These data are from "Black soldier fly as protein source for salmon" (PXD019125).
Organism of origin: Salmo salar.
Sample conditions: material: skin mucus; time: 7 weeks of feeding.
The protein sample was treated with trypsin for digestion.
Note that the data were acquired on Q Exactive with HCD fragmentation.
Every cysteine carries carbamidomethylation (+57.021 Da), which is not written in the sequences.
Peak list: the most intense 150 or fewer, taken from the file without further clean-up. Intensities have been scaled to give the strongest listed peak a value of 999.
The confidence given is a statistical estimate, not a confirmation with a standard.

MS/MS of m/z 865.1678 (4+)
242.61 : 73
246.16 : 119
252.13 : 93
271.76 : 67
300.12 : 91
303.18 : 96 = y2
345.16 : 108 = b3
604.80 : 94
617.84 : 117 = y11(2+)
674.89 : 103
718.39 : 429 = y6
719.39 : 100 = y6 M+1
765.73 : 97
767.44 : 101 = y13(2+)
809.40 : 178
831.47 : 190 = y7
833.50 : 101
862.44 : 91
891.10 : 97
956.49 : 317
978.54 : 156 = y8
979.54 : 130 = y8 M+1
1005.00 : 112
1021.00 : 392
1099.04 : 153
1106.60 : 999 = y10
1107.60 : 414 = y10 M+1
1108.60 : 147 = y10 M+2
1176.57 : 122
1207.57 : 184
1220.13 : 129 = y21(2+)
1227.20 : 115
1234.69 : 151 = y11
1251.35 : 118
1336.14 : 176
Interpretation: VNMAGSDLACFDAVKDDDWLKGAFISTVQQR (very likely)
Modified residues: only the fixed ones; Theoretical neutral mass: 3456.6442 Da; Precursor mass error: -0.6 ppm; Explained intensity: 53%; Backbone bonds with an ion: 9 of 30; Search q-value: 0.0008; Measured neutral mass: 3456.642 Da